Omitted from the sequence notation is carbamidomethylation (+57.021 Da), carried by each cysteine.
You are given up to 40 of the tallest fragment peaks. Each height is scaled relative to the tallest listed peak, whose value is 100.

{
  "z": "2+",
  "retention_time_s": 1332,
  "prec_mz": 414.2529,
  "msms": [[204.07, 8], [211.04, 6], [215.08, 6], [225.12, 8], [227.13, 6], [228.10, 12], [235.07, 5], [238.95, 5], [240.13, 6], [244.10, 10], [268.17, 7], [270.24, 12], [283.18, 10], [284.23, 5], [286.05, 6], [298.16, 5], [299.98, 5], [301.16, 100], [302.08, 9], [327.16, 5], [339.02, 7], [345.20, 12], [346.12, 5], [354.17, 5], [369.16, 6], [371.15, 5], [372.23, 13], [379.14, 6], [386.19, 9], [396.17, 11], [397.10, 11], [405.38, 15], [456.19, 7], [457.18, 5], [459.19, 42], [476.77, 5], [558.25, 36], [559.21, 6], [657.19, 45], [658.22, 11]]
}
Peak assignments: 301.16 -> y3; 657.19 -> y7; 459.19 -> y5; 558.25 -> y6; 405.38 -> p-H2O++; 372.23 -> y4; 270.24 -> b3; 658.22 -> y7 iso1; 283.18 -> y3-H2O; 204.07 -> y2; 456.19 -> b5; 369.16 -> b4; 559.21 -> y6 iso1; 354.17 -> y4-H2O
Candidate: AVVVSAPGK [firm, 99%]
Calculated monoisotopic mass: 826.4913 Da | Matched intensity: 63% | Species: Bacillus subtilis

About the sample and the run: This one is from Bacillus subtilis subsp. subtilis NCIB 3610 = ATCC 6051 = DSM 10. Recorded for this sample: strain: NCIB 3610; material: pellicle biofilm cells; time: 32 h. The digesting enzyme was trypsin. The fragments were produced by HCD. Low-resolution MS/MS; allow 0.5 m/z on fragment masses.